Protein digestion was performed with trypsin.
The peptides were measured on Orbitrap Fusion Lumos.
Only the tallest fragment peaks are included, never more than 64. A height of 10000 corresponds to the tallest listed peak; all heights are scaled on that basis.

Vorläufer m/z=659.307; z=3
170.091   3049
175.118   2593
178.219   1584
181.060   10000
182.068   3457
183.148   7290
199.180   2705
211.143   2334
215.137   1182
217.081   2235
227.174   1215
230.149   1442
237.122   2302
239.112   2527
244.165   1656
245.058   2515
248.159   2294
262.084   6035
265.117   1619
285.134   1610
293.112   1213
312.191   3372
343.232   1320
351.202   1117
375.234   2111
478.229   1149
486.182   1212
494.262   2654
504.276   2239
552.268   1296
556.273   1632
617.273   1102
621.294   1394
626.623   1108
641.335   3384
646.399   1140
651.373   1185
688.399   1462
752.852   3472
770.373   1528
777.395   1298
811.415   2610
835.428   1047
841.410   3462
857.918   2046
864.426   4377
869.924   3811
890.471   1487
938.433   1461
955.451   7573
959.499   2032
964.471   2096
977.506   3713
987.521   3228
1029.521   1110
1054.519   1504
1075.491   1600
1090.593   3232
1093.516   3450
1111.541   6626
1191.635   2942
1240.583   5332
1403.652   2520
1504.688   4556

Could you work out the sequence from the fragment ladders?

The 3+ precursor ion, m/z 659.307, has neutral mass 1974.899 Da.

The y ions, taken from the C-terminus, build up from water plus a proton (19.018):
y1 175.118: +156.100 = R
y3 375.234: +200.116 = perhaps L/I + S, or T + V (order unknown)
y4 504.276: +129.042 = E
y5 641.335: +137.059 = H
y6 770.373: +129.038 = E
y7 841.410: +71.037 = A
y8 955.451: +114.041 = N
y9 1054.519: +99.068 = V
y10 1111.541: +57.022 = G
y11 1240.583: +129.042 = E
y12 1403.652: +163.069 = Y
y13 1504.688: +101.036 = T
Taking the last y ion from MH+ leaves 471.22 = a gap that this step does not resolve

Together the steps give {471.22}TYEGVNAEHE{200.116}R, with each open stretch written as its mass.

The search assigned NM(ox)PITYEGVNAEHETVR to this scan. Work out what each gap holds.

471.22: NM(ox)PI, 471.215 by calculation
200.116: TV, 200.116 by calculation
Total: 1974.911 Da calculated, 1974.899 Da from the precursor.

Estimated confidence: very high
Marked peaks: {"y_1": 175.118, "b_2-NH3": 245.058, "b_2": 262.084, "PIT internal": 312.191, "y_3": 375.234, "y_8(2+)": 478.229, "y_4": 504.276, "y_10(2+)": 556.273, "y_16(3+)": 621.294, "y_5": 641.335, "y_13(2+)": 752.852, "y_6": 770.373, "y_7": 841.410, "y_15(2+)": 857.918, "y_8-NH3": 938.433, "y_8": 955.451, "y_9": 1054.519, "y_10": 1111.541, "y_11": 1240.583, "y_12": 1403.652, "y_13": 1504.688}